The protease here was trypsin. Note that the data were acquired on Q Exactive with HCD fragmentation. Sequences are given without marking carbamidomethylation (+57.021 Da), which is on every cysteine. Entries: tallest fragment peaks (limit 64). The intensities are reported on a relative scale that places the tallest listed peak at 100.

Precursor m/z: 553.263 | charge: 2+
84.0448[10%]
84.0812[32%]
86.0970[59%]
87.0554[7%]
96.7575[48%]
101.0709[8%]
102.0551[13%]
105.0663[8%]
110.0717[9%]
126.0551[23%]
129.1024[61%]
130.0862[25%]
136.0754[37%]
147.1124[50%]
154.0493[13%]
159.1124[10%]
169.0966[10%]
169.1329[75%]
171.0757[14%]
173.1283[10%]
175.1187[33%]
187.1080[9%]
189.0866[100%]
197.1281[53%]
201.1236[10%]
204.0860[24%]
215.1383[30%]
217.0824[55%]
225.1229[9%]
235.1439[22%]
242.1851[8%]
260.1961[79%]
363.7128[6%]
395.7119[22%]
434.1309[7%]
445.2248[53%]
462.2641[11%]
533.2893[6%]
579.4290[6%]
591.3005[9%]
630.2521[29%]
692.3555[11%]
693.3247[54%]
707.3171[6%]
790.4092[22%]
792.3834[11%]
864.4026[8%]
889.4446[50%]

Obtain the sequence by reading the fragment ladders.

Precursor at m/z 553.263 and 2+, hence neutral mass 1104.511 Da.

y series, reading in from the C-terminus, initial value water plus a proton (19.018):
y1 147.1124: +128.0946 = K
y2 260.1961: +113.0837 = L/I
y4 462.2641: +202.0680 = possibly A + M, or D + S
y5 533.2893: +71.0252 = A
y6 693.3247: +160.0354 = C(+57.02)
y7 792.3834: +99.0587 = V
y8 889.4446: +97.0612 = P
Step from the last y ion to MH+: 216.07 = possibly D + T, or E + S

What the steps support is {216.07}PVCA{202.0680}LK; they leave the rest open. Read L as L or I.

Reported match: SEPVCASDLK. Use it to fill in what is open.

SE weighs 216.075, for the gap of 216.07.
SD weighs 202.059, for the gap of 202.0680.
Its calculated mass is 1104.512 Da, and the precursor gives 1104.511.

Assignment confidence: very high
Peak assignments:
a2: 189.0866
y2: 260.1961
int PV-CO: 169.1329
y1-H2O: 129.1024
imm. L/I: 86.0970
b2: 217.0824
y6: 693.3247
y8²⁺: 445.2248
int PV: 197.1281
y1: 147.1124
y8: 889.4446
imm. K-NH3: 84.0812
int PVCASD: 630.2521
y1-NH3: 130.0862
imm. E: 102.0551
y7: 792.3834
y4: 462.2641
imm. E-H2O: 84.0448
y2-H2O: 242.1851
int CASD: 434.1309
y5: 533.2893